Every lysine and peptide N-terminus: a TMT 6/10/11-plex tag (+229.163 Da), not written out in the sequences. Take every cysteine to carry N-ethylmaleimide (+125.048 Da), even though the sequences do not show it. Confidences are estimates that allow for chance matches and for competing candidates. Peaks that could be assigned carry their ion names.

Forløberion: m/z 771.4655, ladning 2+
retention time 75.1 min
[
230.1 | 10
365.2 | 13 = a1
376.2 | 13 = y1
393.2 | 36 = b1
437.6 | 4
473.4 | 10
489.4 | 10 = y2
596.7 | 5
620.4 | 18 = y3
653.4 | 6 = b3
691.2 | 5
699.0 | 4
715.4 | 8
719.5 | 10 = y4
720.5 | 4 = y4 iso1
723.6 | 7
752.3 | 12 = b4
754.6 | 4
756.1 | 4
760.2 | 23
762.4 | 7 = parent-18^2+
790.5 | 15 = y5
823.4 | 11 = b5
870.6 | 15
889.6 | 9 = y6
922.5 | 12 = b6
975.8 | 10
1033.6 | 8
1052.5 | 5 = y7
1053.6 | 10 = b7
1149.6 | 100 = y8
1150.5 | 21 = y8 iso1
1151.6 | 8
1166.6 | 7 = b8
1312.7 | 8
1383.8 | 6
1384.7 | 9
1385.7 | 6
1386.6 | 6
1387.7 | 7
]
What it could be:
* YPYVAVMLK - 0.99
Calculated monoisotopic mass: 1540.9093 Da
Intensity explained: 65%
Precursor neutral mass: 1540.916 Da

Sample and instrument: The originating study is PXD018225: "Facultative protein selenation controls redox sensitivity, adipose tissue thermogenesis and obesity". Biological source: Mus musculus. Enzyme used for proteolysis: trypsin. Setup: LTQ Orbitrap Velos, CID. Fragment m/z values are accurate only to about 0.5.